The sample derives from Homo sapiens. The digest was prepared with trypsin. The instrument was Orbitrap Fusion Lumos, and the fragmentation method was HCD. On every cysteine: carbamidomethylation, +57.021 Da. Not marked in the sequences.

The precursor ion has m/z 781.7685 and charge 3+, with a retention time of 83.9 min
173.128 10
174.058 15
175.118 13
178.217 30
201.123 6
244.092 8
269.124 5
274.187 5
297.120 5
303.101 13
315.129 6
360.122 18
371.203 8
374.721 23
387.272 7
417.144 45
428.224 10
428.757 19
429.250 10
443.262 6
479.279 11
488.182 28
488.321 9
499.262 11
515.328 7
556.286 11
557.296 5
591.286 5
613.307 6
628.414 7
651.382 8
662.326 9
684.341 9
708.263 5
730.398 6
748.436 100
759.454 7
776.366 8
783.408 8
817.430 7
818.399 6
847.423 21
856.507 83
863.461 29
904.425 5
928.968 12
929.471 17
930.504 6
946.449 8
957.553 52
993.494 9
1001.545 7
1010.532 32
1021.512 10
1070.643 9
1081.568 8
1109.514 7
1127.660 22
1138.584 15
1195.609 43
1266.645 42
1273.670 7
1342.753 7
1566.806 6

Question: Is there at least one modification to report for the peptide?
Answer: Yes. Reportable: a diglycine remnant of ubiquitin on K3.

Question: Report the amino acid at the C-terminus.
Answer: Arginine, R.

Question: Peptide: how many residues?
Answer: It contains 22 residues.

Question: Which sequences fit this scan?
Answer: TVK(+114.04)SVGMIAGGTGITPMLQVIR 99%

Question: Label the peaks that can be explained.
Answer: 173.13 a2 | 175.12 y1 | 201.12 b2 | 387.27 y3 | 428.76 y7^2 | 443.26 b3 | 479.28 y8^2 | 515.33 y4 | 628.41 y5 | 759.45 y6 | 817.43 b7 | 856.51 y7 | 930.50 b8 | 957.55 y8 | 1001.55 b9 | 1070.64 y9 | 1127.66 y10 | 1342.75 y13

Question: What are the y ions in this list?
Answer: y1, y3, y4, y5, y6, y7, y8, y9, y10 and y13.